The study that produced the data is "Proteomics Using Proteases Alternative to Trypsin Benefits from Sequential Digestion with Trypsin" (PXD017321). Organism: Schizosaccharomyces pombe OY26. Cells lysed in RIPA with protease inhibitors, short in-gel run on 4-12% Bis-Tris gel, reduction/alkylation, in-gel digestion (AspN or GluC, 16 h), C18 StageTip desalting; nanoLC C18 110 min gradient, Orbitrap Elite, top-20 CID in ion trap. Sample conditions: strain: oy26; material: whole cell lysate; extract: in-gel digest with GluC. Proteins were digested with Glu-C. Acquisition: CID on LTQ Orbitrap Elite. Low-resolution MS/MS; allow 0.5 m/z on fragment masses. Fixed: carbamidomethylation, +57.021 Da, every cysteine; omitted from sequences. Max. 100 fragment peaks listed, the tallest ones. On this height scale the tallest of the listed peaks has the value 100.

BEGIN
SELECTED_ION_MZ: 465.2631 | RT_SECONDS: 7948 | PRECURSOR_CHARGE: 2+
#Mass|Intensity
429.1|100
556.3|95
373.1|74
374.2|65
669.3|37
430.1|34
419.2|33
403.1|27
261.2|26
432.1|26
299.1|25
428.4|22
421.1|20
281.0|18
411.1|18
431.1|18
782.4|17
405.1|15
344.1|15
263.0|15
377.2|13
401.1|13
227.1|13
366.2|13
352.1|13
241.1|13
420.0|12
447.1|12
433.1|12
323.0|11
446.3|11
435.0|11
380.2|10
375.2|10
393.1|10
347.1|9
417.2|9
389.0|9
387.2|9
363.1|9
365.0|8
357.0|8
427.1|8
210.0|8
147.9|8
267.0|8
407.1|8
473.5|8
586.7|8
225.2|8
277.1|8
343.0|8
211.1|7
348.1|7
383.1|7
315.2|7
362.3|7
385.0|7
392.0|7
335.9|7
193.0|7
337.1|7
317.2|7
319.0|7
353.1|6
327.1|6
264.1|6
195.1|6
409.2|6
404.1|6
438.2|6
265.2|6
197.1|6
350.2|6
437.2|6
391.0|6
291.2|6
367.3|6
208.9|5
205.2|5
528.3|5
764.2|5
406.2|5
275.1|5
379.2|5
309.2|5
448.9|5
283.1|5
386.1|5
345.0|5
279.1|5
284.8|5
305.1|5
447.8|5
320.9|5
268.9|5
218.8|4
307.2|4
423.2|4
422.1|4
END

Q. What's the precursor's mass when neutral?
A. Mass (neutral) 928.512 Da, computed as (m/z − 1.00728) × 2.

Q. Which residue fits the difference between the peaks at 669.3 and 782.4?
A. The residue mass of leucine or isoleucine (L/I) is 113.1, which matches the gap of 113.1.

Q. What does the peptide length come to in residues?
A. Residues: 8.

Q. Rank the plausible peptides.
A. DDILVLLE
Probability: 0.99
Close rivals: none

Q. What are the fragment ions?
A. 147.9 (y(1)) | 261.2 (y(2)) | 344.1 (b(3)) | 556.3 (b(5)) | 669.3 (b(6)) | 782.4 (b(7))